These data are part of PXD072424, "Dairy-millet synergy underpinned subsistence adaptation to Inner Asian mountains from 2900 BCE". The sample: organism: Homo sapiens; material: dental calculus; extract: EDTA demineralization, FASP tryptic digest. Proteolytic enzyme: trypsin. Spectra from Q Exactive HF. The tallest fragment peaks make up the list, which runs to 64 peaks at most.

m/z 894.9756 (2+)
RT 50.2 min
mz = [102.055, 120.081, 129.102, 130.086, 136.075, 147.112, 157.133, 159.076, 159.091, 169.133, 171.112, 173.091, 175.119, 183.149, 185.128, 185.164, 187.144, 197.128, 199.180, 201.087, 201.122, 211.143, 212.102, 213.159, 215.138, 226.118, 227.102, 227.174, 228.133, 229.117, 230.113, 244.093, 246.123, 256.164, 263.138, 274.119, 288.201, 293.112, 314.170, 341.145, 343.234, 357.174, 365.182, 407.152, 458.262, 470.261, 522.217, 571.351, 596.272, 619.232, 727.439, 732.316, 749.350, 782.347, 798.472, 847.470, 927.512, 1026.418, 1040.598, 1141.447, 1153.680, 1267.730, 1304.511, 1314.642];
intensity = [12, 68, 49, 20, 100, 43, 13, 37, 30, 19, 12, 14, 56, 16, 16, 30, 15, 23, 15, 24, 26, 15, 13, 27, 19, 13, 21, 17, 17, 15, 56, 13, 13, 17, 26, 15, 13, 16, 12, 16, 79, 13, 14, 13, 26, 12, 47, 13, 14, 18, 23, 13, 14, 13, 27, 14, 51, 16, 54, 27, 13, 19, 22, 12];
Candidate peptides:
* TGAYENLIEAGVIDPVK [0.99]
Molecular formula: C80H129N19O27
Neutral mass: 1787.937 Da
Residues whose order the peaks leave open: T1-G2, Y4-E5, G11-V12, P15-V16
Labelled peaks: 136.075: imm. Y; 343.234: y3; 230.113: b3; 1040.598: y10; 927.512: y9; 129.102: y1-H2O; 522.217: b5; 147.112: y1; 159.076: b2; 185.164: internal VI-CO; 213.159: internal VI; 798.472: y8; 458.262: y4; 201.122: internal ID-CO; 201.087: internal EA; 727.439: y7; 197.128: internal PV; 130.086: y1-NH3; 169.133: internal PV-CO; 1267.730: y12; 619.232: b6-NH3; 227.174: internal LI; 228.133: internal NL; 293.112: internal YE; 199.180: internal LI-CO; 229.117: internal ID; 749.350: b7; 173.091: internal EA-CO; 732.316: b7-NH3; 212.102: b3-H2O; 357.174: internal ENL; 571.351: y5; 1153.680: y11; 244.093: internal EN; 1314.642: b13-NH3; 314.170: internal IEA; 470.261: internal ENLI; 102.055: imm. E